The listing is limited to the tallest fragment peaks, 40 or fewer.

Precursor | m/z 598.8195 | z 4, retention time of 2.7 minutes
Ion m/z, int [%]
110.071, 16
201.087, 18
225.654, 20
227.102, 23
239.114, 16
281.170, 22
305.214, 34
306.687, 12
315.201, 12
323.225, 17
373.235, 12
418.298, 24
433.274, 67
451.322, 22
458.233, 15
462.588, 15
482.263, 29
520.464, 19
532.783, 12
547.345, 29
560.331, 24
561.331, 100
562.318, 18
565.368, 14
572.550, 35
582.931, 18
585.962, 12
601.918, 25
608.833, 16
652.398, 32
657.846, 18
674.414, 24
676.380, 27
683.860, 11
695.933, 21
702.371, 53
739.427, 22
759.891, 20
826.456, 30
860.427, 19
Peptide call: [TMTpro]-QQIAEDPELTHSSSNK[TMTpro]
How sure: high
Mods: a TMTpro tag on the N-terminus and a TMTpro tag on K16
Molecular formula: C89[13C]14H168N24[15N]4O36
Theoretical neutral mass: 2391.2527 Da
Precursor mass error: -1.6 ppm
Matched intensity: 55%
Cleavages seen: 12 of 15
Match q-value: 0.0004
From protein: Ras-related protein Rab-23 (RAB23, Q9ULC3)
Residues: 175-190
Taxon: Homo sapiens
Order taken from the database: A4-E5, P7-L9
Assignments: 451.322 y1, 565.368 y2, 652.398 y3, 739.427 y4, 826.456 y5, 482.263 y6(2+), 532.783 y7(2+), 702.371 y10(2+), 759.891 y11(2+), 433.274 b1, 561.331 b2, 674.414 b3, 201.087 AE internal, 227.102 PE internal, 239.114 TH internal, 110.071 Imm-H, 305.214 cleaved tag

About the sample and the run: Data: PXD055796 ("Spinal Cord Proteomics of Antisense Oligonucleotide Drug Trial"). Sample: Homo sapiens. Sample conditions: run type: fraction series; material: spinal cord tissue; extract: high-pH reversed-phase peptide fraction; fraction: 54. Protease: trypsin. Mass spectrometer Orbitrap Astral, fragmentation HCD.